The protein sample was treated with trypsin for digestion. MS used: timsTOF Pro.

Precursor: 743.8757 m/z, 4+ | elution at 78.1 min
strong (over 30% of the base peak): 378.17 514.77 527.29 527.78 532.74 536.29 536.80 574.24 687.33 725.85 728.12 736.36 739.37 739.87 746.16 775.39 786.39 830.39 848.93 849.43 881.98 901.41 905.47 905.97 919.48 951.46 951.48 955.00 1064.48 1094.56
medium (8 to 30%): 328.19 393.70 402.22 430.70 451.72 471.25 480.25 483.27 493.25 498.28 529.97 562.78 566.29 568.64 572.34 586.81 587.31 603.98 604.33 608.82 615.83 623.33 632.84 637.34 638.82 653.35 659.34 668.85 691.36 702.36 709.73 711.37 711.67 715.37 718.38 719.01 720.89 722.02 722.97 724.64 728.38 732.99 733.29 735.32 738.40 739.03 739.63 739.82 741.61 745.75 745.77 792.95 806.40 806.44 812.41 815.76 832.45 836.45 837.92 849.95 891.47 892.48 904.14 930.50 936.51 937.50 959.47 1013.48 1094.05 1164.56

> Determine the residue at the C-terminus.
Arginine (R).

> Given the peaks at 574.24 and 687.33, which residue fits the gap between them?
Peak-to-peak difference 113.09; matches leucine or isoleucine (L/I), residue mass 113.08.

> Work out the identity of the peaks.
905.97 [b15(2+) 13C] | 849.43 [b14(2+) 13C] | 687.33 [y5] | 905.47 [b15(2+)] | 955.00 [b16(2+)] | 1064.48 [y8] | 532.74 [y8(2+)] | 848.93 [b14(2+)] | 786.39 [y6] | 739.87 [parent-H2O(4+) 13C2] | 901.41 [y7] | 536.29 [b9(2+)] | 775.39 [b13(2+)] | 574.24 [y4] | 739.37 [parent-H2O(4+)] | 527.78 [b9-NH3(2+)] | 951.46 [y15(2+)] | 830.39 [b7] | 715.37 [b6] | 638.82 [y10(2+)] | 393.70 [y6(2+)] | 691.36 [b17(3+)] | 1094.05 [b18(2+)] | 586.81 [b10(2+)] | 587.31 [b4] | 603.98 [b15(3+)] | 739.63 [parent-H2O(4+) 13C] | 659.34 [b11-H2O(2+)] | 566.29 [b14(3+)] | 623.33 [y5-CH4SO] | 328.19 [internal DVL]

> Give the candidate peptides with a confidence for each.
RPWFAGDKLTYVDFLVYDVLDM(ox)HR, 99%

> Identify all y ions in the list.
y4, y5, y6, y7, y8, y10 and y15.

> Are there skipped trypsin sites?
1, after K8.

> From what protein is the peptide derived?
Glutathione S-transferase Mu 1 (GSTM1, Q9N0V4), residues 145 to 168 (other genes whose proteins hold it: 1).